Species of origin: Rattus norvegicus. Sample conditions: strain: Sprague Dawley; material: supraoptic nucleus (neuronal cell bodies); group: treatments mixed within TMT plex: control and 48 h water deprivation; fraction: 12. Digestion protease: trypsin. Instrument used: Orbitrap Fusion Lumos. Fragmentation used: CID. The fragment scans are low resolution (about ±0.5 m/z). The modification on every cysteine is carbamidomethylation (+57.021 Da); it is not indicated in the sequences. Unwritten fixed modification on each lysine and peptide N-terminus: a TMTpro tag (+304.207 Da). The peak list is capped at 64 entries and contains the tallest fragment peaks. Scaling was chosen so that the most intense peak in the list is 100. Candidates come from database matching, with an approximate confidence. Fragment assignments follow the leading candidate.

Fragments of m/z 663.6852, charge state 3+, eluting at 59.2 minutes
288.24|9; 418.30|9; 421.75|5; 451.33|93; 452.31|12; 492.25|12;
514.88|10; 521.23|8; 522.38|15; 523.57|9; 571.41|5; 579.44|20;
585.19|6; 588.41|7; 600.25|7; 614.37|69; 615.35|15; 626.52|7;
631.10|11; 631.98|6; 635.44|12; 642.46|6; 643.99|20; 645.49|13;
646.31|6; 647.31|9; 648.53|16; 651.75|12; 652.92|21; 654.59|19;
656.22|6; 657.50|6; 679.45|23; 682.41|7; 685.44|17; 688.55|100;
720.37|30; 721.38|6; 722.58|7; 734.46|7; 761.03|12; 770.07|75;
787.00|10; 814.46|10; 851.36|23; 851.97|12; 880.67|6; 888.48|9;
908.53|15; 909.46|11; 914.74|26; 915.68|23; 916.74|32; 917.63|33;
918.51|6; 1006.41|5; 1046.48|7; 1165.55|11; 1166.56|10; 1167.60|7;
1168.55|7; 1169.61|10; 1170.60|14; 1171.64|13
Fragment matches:
451.33 → y1
614.37 → y2
685.44 → y3
814.46 → y4
635.44 → y9^2
720.37 → b4
888.48 → b6
1046.48 → b8
588.41 → b9^2
652.92 → b10^2
688.55 → b11^2
770.07 → b12^2
626.52 → y9-H2O^2
579.44 → b9-H2O^2
643.99 → b10-H2O^2
679.45 → b11-H2O^2
761.03 → b12-H2O^2
452.31 → y1 13C
615.35 → y2 13C
721.38 → b4 13C
Candidate: ASQEPAGTEEAYK - firm, 99%
Mods: only the fixed ones
Chemical formula: C74[13C]14H139N17[15N]4O30
Calculated monoisotopic mass: 1988.0348 Da
Matched intensity: 53%
Cleavages seen: 7 of 12
Precursor neutral mass: 1988.034 Da